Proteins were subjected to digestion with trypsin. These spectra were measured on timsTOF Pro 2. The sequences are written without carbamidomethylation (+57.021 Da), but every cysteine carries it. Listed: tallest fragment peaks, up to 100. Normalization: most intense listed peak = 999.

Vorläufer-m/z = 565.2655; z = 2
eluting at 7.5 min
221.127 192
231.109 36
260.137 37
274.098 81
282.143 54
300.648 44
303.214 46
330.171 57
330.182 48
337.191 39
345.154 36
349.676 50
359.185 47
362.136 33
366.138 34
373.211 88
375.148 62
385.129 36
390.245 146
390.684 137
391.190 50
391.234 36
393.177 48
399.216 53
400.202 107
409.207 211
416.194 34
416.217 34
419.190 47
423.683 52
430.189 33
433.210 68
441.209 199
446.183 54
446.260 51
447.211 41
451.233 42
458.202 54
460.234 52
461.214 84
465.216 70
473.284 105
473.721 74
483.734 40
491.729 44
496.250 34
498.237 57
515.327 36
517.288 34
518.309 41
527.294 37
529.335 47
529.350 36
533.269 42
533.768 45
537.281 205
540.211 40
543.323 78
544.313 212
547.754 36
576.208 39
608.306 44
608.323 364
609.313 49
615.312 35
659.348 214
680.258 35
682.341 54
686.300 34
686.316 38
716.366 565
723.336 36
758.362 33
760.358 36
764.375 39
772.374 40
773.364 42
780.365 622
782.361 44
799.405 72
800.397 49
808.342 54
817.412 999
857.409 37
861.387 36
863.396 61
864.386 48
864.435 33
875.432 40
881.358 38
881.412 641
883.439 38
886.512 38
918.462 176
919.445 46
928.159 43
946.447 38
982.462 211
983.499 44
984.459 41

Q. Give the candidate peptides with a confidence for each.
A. FTTGDAM(ox)SKR
Estimated confidence: 0.99

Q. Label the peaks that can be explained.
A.
* 303.21 = y2 +KR
* 390.25 = y3 +S
* 537.28 = y4 +M(ox)
* 608.32 = y5 +A
* 723.34 = y6 +D
* 780.37 = y7 +G
* 390.68 = y7^2
* 881.41 = y8 +T
* 441.21 = y8^2
* 982.46 = y9 +T
* 491.73 = y9^2
* 473.28 = y4-64
* 659.35 = y6-64
* 716.37 = y7-64
* 817.41 = y8-64
* 863.40 = y8-18
* 864.39 = y8-17
* 918.46 = y9-64
* 231.11 = b2-18
* 221.13 = a2
* 533.27 = p-64^2
* 375.15 = TTGD internal
* 533.77 = p-64^2 iso1

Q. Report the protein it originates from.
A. Coactosin-like protein (Cotl1, Q9CQI6), residues 64 to 73.

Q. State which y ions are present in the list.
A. y2, y3, y4, y5, y6, y7, y8 and y9.

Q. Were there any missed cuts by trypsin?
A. Number missed: 1, directly after K9.